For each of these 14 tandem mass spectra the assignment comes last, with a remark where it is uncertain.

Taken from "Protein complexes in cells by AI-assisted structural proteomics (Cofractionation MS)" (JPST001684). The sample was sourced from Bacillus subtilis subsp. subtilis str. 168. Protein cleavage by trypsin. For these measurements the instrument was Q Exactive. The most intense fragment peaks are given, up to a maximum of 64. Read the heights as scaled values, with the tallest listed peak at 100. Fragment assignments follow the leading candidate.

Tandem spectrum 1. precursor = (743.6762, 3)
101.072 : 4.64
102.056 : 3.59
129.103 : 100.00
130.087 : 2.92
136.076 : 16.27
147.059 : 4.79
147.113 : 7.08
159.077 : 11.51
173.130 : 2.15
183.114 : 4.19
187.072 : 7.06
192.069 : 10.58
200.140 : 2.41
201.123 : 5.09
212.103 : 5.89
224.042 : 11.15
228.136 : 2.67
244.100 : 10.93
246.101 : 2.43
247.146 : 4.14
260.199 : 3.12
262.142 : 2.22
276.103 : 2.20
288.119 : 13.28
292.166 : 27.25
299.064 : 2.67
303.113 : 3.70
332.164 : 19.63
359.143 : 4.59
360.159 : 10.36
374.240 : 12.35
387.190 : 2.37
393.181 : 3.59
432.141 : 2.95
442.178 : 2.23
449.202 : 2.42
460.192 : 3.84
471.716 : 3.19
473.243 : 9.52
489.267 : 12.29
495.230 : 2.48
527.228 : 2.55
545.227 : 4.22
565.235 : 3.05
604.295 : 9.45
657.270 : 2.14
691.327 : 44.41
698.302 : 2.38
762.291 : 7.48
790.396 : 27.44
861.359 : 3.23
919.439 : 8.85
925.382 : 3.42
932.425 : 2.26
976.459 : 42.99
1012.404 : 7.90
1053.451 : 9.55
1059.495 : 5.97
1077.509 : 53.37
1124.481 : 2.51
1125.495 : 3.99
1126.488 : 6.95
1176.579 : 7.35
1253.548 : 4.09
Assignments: imm Q 101.072, imm E 102.056, y1-H2O 129.103, y1-NH3 130.087, imm Y 136.076, y1 147.113, int(TG) 159.077, int(VT-CO) 173.130, int(VT-H2O) 183.114, int(GE) 187.072, int(QV-CO) 200.140, int(VT) 201.123, int(PN) 212.103, int(QV) 228.136, y2 260.199, int(TC[+71.0371]) 276.103, int(TGE) 288.119, b2 292.166, int(C[+71.0371]Q) 303.113, y3 374.240, y7-NH3²⁺ 387.190, y4 489.267, b8²⁺ 527.228, y5 604.295, y6 691.327, int(PNM[+15.9949]TC[+71.0371]Q) 762.291, y7 790.396, y8 919.439, y9 976.459, b8 1053.451, y10-H2O 1059.495, y10 1077.509, y11 1176.579
Putative peptide: YKPNM[+15.9949]TC[+71.0371]QVTGEVSDDNLK
Match confidence: 90%
Protein: Transition state regulatory protein AbrB (abrB, P08874)

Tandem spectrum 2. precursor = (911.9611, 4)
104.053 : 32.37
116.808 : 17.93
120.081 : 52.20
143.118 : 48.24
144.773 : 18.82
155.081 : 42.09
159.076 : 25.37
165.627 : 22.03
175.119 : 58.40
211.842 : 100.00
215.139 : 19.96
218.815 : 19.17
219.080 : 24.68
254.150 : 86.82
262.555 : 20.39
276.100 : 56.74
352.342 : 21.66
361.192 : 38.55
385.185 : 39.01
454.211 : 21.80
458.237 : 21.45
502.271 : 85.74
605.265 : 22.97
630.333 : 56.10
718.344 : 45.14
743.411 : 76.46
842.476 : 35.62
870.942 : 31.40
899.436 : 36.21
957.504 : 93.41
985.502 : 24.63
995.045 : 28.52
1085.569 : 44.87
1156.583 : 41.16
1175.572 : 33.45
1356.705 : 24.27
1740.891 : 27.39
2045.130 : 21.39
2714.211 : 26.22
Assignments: imm M 104.053, imm F 120.081, int(PG) 155.081, int(TG) 159.076, y1 175.119, int(IT) 215.139, b2 219.080, int(PGV) 254.150, b3 276.100, int(MPGV) 385.185, int(PGGFV) 458.237, y4 502.271, b6 605.265, y5 630.333, b7 718.344, y6 743.411, y7 842.476, y16²⁺ 870.942, y8 957.504, y9 1085.569, b12 1175.572, y12 1356.705, y16 1740.891
Putative peptide: SMGITDLPGGFVLTGGQAAMPGVMSLAQDVLQNNVR
Match confidence: 90%
Molecular formula: C156H258N44O50S3
Explained intensity: 67%
Bond coverage: 14 of 35
Protein: Cell division protein FtsA (ftsA, P28264)
Stretches of unproven order: S1-M2, I4-D6, P8-V12, L13-M20, P21-M24, S25-A27, N33-V35

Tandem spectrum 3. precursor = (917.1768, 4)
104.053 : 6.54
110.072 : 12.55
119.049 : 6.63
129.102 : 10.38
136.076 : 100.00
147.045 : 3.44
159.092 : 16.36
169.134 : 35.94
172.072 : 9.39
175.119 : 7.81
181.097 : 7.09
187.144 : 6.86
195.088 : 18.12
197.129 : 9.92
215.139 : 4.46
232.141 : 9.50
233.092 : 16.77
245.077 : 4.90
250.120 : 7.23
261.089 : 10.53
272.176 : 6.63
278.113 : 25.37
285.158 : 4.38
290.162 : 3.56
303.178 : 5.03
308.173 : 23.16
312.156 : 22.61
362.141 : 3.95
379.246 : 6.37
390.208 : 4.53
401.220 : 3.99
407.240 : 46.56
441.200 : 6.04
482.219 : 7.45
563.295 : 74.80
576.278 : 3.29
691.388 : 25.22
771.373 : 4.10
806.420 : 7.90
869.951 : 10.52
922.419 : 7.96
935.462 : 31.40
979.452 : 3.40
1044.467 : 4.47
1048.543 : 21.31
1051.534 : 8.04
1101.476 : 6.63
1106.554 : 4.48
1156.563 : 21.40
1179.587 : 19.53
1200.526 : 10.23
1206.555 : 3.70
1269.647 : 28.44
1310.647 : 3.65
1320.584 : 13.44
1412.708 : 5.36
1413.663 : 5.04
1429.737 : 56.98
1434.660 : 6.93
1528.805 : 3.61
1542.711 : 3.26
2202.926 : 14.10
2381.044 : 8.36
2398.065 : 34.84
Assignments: imm M 104.053, imm H 110.072, imm Y 136.076, int(PV-CO) 169.134, int(NG) 172.072, y1 175.119, int(HG) 195.088, int(PV) 197.129, y2 232.141, int(DE) 245.077, a2 250.120, b2-NH3 261.089, b2 278.113, int(GNL) 285.158, y3 303.178, int(IHG) 308.173, int(PVD) 312.156, int(MET) 362.141, int(PVDE) 441.200, int(IHGC[+71.0371]) 482.219, y5 563.295, y6 691.388, y7 806.420, y8 935.462, y9 1048.543, b10 1156.563, y10 1179.587, b11 1269.647
Putative peptide: YNGNLLIHGC[+71.0371]IPVDENGNMETMMIEDKPYAGR
Match confidence: 90%
Protein: Fructose-1,6-bisphosphatase class 3 (fbp, Q45597)

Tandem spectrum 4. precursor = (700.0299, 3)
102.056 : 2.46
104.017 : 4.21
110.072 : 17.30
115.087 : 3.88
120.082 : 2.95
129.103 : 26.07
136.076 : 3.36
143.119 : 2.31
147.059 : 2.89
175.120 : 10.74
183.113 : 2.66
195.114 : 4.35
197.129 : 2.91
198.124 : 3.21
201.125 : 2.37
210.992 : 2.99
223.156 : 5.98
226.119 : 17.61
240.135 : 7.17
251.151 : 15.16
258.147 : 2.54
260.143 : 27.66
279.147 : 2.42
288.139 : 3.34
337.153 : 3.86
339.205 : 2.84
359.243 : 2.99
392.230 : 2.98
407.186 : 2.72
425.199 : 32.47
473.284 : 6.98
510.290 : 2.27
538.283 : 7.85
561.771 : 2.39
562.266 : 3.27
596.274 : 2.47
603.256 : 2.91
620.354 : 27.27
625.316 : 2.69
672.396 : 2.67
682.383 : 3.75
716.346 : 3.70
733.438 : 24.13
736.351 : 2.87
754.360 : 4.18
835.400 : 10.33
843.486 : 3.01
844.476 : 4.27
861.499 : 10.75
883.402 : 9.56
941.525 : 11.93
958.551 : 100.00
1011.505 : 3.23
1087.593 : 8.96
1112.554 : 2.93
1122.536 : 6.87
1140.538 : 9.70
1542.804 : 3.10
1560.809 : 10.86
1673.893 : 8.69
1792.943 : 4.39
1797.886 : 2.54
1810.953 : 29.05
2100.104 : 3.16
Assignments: imm E 102.056, imm H 110.072, imm F 120.082, a1 147.059, y1 175.120, int(LS-H2O) 183.113, int(PQ-CO) 198.124, int(LS) 201.125, int(IH-CO) 223.156, int(PQ) 226.119, int(EK-H2O) 240.135, int(IH) 251.151, int(EK) 258.147, a2 260.143, b2 288.139, int(PQI) 339.205, y3 359.243, b3-H2O 407.186, b3 425.199, y4 473.284, a4 510.290, b4 538.283, b9-H2O²⁺ 561.771, b9-NH3²⁺ 562.266, y5 620.354, b5 625.316, y6 733.438, b6-H2O 736.351, b6 754.360, y7-NH3 844.476, y7 861.499, b7 883.402, y8-NH3 941.525, y8 958.551, b8 1011.505, y9 1087.593, b9-H2O 1122.536, b9 1140.538, y13-H2O 1542.804, y13 1560.809, y14 1673.893, y15-H2O 1792.943, y15 1810.953
Putative peptide: C[+71.0371]IHLSEEKEPQIFNAIR
Match confidence: 90%
Protein: Phosphoenolpyruvate carboxykinase (ATP) (pckA, P54418)

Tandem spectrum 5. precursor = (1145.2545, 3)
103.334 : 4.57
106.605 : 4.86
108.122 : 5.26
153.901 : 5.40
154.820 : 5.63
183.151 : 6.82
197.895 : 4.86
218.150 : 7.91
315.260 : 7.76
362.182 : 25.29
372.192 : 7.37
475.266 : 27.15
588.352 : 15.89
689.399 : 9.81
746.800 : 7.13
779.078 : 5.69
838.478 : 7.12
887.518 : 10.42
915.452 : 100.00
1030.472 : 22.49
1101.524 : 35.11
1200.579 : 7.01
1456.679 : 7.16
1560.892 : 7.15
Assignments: y2 218.150, b3 362.182, b4 475.266, b5 588.352, b6 689.399, b16²⁺ 887.518, y9 915.452, y10 1030.472, y11 1101.524, y12 1200.579
Putative peptide: [-17.0265]-QLHLLTSKPILYVANVSEDEVADPSGNENVAK
Match confidence: 90%
Molecular formula: C151H241N39O52
Explained intensity: 75%
Bond coverage: 10 of 31
Protein: Ribosome-binding ATPase YchF (ychF, P37518)
Stretches of unproven order: Q1-H3, S7-V16, S17-E20, P24-V30, A31-K32

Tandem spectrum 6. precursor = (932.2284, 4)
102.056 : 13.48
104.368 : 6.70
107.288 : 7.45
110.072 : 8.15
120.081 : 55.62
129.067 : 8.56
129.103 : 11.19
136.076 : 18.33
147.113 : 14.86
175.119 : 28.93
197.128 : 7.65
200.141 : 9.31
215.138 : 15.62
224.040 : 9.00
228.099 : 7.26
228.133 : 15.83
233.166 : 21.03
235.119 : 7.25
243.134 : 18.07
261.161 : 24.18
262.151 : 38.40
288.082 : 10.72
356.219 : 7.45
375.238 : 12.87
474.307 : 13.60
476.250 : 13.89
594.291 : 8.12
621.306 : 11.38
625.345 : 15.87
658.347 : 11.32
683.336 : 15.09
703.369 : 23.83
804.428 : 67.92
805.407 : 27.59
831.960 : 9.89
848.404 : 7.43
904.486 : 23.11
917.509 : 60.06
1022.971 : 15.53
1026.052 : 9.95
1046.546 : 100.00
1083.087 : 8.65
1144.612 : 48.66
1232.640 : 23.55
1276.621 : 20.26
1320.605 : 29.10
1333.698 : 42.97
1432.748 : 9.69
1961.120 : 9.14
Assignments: imm E 102.056, imm H 110.072, imm F 120.081, y1-H2O 129.103, y1 147.113, int(DGD) 288.082, int(IEL) 356.219, y5 625.345, b6 658.347, b7 805.407, b8 904.486, y18²⁺ 1026.052, y10 1144.612, b12 1320.605
Putative peptide: KGTEELFVDGDEIELNFQAPVHLSALFTPHLMK
Match confidence: 90%
Molecular formula: C170H261N41O51S
Explained intensity: 29%
Bond coverage: 8 of 32
Protein: Uncharacterized oxidoreductase DltE (dltE, P39577)
Stretches of unproven order: K1-L6, D9-E12, I13-L15, N16-L23, S24-T28, P29-M32

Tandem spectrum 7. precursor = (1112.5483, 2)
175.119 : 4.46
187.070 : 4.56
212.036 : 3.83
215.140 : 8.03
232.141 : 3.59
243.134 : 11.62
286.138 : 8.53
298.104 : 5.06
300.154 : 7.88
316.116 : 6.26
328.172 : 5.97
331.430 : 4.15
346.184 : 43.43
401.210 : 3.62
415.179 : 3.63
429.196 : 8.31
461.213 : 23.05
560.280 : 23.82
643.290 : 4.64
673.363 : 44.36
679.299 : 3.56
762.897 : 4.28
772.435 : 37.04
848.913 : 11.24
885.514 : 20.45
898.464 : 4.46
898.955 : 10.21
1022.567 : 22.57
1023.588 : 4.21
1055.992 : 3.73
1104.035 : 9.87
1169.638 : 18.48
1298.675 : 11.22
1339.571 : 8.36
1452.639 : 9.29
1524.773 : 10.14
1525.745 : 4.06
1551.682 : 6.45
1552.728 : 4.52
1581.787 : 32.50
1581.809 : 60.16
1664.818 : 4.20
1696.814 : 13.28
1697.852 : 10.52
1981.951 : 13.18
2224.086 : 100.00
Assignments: y1 175.119, int(EG) 187.070, a2 215.140, y2 232.141, b2 243.134, int(GEV) 286.138, int(EGE-H2O) 298.104, b3 300.154, int(EGE) 316.116, y3-H2O 328.172, y3 346.184, int(EGEV) 415.179, b4 429.196, y4 461.213, y5 560.280, b6 643.290, y6 673.363, y13²⁺ 762.897, y7 772.435, y15²⁺ 848.913, y8 885.514, y16²⁺ 898.464, y9 1022.567, y19²⁺ 1055.992, precursor-NH3²⁺ 1104.035, y10 1169.638, y11 1298.675, b12 1339.571, b13 1452.639, y13 1524.773, y14 1581.809, b15 1664.818, y15 1696.814, y18 1981.951, precursor 2224.086
Putative peptide: LEGEVDGPEEFHLVIVDNGR
Match confidence: 99%
Molecular formula: C97H150N26O34
Explained intensity: 87%
Bond coverage: 18 of 19
Protein: Lactate utilization protein B (lutB, O07021)
Stretches of unproven order: P8-E9

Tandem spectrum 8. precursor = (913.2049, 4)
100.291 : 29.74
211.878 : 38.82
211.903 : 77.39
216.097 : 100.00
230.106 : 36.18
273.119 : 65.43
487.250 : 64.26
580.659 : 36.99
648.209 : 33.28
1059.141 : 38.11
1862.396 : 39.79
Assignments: b2 216.097, b3 273.119, b5 487.250
Putative peptide: NTGLTPGPIANAGMSSWEAALHPDKTDYLYFLAK
Match confidence: 60%

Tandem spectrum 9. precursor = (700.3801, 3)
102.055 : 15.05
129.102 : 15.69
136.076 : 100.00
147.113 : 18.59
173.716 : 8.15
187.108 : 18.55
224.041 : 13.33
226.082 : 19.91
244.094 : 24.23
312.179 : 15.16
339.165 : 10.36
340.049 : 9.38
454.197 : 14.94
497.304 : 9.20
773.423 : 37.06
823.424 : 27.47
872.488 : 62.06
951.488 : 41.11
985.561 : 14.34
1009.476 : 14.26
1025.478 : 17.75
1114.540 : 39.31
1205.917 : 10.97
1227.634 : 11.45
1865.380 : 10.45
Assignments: y1-H2O 129.102, imm Y 136.076, y1 147.113, y7 773.423, b7 823.424, y8 872.488, b8 951.488, y9 985.561, b9 1114.540, b10 1227.634
Putative peptide: [-17.0265]-QIVDRLDQYIVGQQNAKK
Match confidence: 90%
Molecular formula: C92H151N27O29
Explained intensity: 63%
Bond coverage: 6 of 17
Protein: ATP-dependent protease ATPase subunit ClpY (clpY, P39778)
Stretches of unproven order: Q1-D7, G12-K17

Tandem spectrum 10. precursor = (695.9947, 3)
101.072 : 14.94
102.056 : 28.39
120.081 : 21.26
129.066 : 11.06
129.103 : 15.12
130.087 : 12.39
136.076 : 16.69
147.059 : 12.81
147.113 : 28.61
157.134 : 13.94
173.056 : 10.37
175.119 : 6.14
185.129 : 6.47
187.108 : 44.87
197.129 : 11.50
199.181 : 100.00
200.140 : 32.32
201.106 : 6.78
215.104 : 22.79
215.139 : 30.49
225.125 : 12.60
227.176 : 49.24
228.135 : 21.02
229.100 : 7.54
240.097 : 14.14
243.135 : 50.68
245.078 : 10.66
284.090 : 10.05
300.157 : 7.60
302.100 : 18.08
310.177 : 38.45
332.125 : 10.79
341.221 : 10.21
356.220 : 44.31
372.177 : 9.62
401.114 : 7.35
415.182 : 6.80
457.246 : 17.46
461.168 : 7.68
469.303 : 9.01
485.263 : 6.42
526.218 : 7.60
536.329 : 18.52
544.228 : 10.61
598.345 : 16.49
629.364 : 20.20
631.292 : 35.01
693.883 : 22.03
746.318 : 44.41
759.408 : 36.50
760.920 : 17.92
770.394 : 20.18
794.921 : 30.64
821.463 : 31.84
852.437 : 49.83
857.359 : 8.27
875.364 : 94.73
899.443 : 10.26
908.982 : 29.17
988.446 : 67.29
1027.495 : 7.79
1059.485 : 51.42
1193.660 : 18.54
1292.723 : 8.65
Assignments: imm Q 101.072, imm E 102.056, imm F 120.081, y1-H2O 129.103, y1-NH3 130.087, imm Y 136.076, y1 147.113, int(AL-CO) 157.134, int(GD) 173.056, int(AL) 185.129, a2 199.181, int(IE-CO) 215.139, int(IE-H2O) 225.125, b2 227.176, int(IE) 243.135, int(DE) 245.078, int(EGD-H2O) 284.090, int(LEG) 300.157, int(EGD) 302.100, y2 310.177, b3 356.220, int(ELE) 372.177, int(LEGD) 415.182, y3 457.246, b4 469.303, int(IELE) 485.263, b5 598.345, y4 631.292, y5 746.318, b7 770.394, y6-H2O 857.359, y6 875.364, b8 899.443, y7 988.446, b9 1027.495, y8 1059.485
Putative peptide: LIELEGDEQALEDC[+71.0371]FYK
Match confidence: 90%
Protein: Phosphoglucomutase (pgcA, P18159)

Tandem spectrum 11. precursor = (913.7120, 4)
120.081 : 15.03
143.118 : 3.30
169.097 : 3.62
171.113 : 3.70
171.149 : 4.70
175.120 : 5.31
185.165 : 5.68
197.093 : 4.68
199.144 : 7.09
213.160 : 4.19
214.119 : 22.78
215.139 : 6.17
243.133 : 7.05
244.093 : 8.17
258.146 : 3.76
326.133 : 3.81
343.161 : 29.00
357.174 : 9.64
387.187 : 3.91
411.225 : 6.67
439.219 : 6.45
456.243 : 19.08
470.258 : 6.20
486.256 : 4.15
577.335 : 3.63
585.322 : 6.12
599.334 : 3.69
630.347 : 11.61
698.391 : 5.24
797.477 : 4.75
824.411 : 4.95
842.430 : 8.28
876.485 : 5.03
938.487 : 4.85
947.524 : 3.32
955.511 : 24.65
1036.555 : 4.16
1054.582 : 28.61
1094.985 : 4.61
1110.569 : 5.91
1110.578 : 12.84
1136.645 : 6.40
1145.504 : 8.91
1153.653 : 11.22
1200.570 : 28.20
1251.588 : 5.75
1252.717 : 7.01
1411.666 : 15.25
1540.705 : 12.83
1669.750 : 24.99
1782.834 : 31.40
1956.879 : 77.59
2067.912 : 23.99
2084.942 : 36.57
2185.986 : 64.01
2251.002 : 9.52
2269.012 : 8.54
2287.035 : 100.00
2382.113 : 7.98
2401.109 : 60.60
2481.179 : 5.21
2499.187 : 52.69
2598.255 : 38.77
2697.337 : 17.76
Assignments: int(GI-CO) 143.118, int(GI) 171.113, int(VV-CO) 171.149, y1 175.120, int(IV-CO) 185.165, b2-NH3 197.093, int(VV) 199.144, int(IV) 213.160, b2 214.119, int(IT) 215.139, int(EL) 243.133, int(NE) 244.093, int(SGI) 258.146, b3-NH3 326.133, b3 343.161, int(NEL) 357.174, int(IESG) 387.187, b4-NH3 439.219, b4 456.243, int(NELI) 470.258, b8-H2O 824.411, b8 842.430, b9-NH3 938.487, b9 955.511, b10 1054.582, y9 1110.569, b11 1153.653, y20²⁺ 1200.570, b12 1252.717, y12 1411.666, y13 1540.705, y14 1669.750, y15 1782.834, y16 1956.879, y17-NH3 2067.912, y17 2084.942, y18 2185.986, y19-H2O 2269.012, y19 2287.035, y20-H2O 2382.113, y21-H2O 2481.179, y21 2499.187, y22 2598.255, y23 2697.337
Putative peptide: VNELIESGIVVVITTQC[+71.0371]LEEGEDMSIYEVGRR
Match confidence: 90%
Protein: L-asparaginase 1 (ansA, P26900)

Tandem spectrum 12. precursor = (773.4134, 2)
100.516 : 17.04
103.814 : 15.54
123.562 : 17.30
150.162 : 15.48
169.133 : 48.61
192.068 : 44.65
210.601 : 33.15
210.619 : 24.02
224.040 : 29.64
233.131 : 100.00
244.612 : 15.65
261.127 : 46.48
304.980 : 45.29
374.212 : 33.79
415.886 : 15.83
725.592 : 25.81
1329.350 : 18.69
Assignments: a2 233.131, b2 261.127, b3 374.212
Putative peptide: M[+15.9949]IITGDVSQIDLPK
Match confidence: 60%

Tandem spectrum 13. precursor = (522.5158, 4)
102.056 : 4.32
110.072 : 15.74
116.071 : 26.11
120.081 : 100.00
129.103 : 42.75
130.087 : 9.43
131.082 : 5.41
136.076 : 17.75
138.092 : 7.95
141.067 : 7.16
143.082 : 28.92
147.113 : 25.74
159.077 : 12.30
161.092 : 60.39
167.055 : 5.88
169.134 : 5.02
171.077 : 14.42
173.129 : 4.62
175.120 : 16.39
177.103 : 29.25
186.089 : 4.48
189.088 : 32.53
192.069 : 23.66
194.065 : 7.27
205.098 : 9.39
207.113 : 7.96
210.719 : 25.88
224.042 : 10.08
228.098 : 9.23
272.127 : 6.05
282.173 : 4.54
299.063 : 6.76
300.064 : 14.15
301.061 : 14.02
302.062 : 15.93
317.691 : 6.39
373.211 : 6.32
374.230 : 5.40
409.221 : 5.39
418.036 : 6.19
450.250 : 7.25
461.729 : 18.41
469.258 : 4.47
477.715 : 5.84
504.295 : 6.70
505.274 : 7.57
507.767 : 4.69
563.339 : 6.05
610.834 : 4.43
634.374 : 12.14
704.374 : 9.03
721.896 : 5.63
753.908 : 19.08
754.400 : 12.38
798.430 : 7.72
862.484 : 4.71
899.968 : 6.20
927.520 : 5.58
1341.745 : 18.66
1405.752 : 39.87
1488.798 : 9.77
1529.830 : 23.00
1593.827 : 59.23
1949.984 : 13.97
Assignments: imm E 102.056, imm F 120.081, y1-H2O 129.103, y1-NH3 130.087, int(TG-CO) 131.082, int(TG-H2O) 141.067, y1 147.113, int(TG) 159.077, a2 161.092, b2-H2O 171.077, int(GF-CO) 177.103, int(GGA) 186.089, b2 189.088, int(GF) 205.098, b3-H2O 272.127, y4²⁺ 282.173, y5²⁺ 317.691, y6²⁺ 374.230, y3 450.250, y13³⁺ 469.258, y4 563.339, y10²⁺ 610.834, y5 634.374, y14²⁺ 753.908, y7 862.484, y13-CH4SO 1341.745, y13 1405.752, y14-H2O 1488.798, y15-CH4SO 1529.830, y15 1593.827
Putative peptide: TSTGFSTGGATKEDIALM[+15.9949]RK
Match confidence: 99%
Molecular formula: C87H147N25O32S
Explained intensity: 60%
Bond coverage: 11 of 19
Protein: Deoxyribose-phosphate aldolase (deoC, P39121)
Stretches of unproven order: T1-S2, T3-F5, G8-A10, T11-E13, M18-R19

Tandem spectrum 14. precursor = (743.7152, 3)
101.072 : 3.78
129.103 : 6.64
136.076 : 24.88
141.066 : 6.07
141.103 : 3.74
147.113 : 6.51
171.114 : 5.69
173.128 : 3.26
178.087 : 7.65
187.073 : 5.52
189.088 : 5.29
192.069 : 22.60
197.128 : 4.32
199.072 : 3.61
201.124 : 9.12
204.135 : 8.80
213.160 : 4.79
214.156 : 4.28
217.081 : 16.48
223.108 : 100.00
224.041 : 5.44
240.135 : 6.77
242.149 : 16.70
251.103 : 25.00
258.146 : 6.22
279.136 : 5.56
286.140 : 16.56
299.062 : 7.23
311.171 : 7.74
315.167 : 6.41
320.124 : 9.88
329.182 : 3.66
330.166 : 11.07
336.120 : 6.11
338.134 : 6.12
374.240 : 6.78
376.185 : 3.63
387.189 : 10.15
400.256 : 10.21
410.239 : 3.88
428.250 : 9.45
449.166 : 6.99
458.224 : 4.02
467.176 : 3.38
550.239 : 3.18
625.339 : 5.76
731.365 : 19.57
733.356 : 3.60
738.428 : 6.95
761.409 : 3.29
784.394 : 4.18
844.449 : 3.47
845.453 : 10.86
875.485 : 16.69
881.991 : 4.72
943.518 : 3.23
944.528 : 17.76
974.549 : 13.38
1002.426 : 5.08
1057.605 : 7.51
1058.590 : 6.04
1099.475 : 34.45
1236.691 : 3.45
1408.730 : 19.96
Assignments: imm Q 101.072, y1-H2O 129.103, imm Y 136.076, y1 147.113, int(IG) 171.114, int(SE-CO) 189.088, int(SE-H2O) 199.072, y2 204.135, int(LQ-CO) 214.156, int(SE) 217.081, a2 223.108, int(LQ) 242.149, b2 251.103, int(IGD) 286.140, b3-H2O 320.124, int(SEL) 330.166, int(GDY) 336.120, b3 338.134, y4 374.240, b4-H2O 449.166, int(SELQ) 458.224, b4 467.176, y6 625.339, y7 738.428, y14²⁺ 761.409, y8 875.485, y16²⁺ 881.991, y9 974.549, y11 1236.691, y13 1408.730
Putative peptide: SYSELQIGDYVVHINHGIGK
Match confidence: 99%
Molecular formula: C100H153N27O31
Explained intensity: 58%
Bond coverage: 13 of 19
Protein: Transcription-repair-coupling factor (mfd, P37474)
Stretches of unproven order: S1-Y2, L5-Q6, G8-D9, Y10-V11, N15-H16, G17-I18